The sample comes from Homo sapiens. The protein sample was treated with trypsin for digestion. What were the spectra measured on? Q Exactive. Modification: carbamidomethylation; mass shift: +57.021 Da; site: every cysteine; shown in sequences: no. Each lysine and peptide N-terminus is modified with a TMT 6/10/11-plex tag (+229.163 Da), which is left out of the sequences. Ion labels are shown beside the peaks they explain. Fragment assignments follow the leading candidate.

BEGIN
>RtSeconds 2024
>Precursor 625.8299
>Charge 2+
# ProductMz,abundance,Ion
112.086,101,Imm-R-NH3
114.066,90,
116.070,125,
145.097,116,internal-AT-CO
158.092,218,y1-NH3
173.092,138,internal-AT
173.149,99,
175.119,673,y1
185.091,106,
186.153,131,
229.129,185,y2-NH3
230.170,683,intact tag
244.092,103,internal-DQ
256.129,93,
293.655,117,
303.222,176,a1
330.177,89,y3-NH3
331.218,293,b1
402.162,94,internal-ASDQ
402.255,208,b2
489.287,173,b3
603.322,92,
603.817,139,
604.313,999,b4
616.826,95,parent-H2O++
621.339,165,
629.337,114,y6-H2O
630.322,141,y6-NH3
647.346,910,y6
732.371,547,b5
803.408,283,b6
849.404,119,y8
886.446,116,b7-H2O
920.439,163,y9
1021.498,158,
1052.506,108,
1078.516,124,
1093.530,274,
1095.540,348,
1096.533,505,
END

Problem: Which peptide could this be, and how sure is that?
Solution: TASDQATTAR
Probability: 99%

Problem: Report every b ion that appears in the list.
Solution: b1, b2, b3, b4, b5 and b6.

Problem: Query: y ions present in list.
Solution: y1, y6, y8 and y9.